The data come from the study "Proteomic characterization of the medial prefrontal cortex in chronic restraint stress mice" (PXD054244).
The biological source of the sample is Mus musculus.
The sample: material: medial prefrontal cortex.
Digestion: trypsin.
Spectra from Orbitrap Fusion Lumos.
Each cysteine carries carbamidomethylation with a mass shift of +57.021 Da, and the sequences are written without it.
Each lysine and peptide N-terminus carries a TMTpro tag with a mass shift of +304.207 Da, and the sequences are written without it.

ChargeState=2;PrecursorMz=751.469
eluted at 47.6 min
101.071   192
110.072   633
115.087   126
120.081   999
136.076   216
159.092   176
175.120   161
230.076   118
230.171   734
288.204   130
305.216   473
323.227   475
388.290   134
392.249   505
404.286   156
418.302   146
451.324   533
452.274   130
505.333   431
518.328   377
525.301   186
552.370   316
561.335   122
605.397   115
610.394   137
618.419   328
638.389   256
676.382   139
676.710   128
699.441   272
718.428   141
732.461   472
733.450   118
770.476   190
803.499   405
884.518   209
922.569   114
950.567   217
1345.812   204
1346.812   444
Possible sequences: {"SLLNAFTK": "firm"}
Modified residues: only the fixed ones; Matched intensity: 48%; Bond coverage: 7 of 7; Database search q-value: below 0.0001; Species: Mus musculus; Precursor neutral mass: 1500.923 Da; Stretches of unproven order: none
Peaks accounted for:
101.071   192 "n/a"
110.072   633 "n/a"
115.087   126 "n/a"
120.081   999 "F immonium"
136.076   216 "n/a"
159.092   176 "n/a"
175.120   161 "n/a"
230.076   118 "n/a"
230.171   734 "n/a"
288.204   130 "n/a"
305.216   473 "tag ion"
323.227   475 "n/a"
388.290   134 "n/a"
392.249   505 "b1"
404.286   156 "n/a"
418.302   146 "n/a"
451.324   533 "y1"
452.274   130 "n/a"
505.333   431 "b2"
518.328   377 "n/a"
525.301   186 "n/a"
552.370   316 "y2"
561.335   122 "n/a"
605.397   115 "n/a"
610.394   137 "n/a"
618.419   328 "b3"
638.389   256 "n/a"
676.382   139 "n/a"
676.710   128 "n/a"
699.441   272 "y3"
718.428   141 "n/a"
732.461   472 "b4"
733.450   118 "n/a"
770.476   190 "y4"
803.499   405 "b5"
884.518   209 "y5"
922.569   114 "a6"
950.567   217 "b6"
1345.812   204 "n/a"
1346.812   444 "n/a"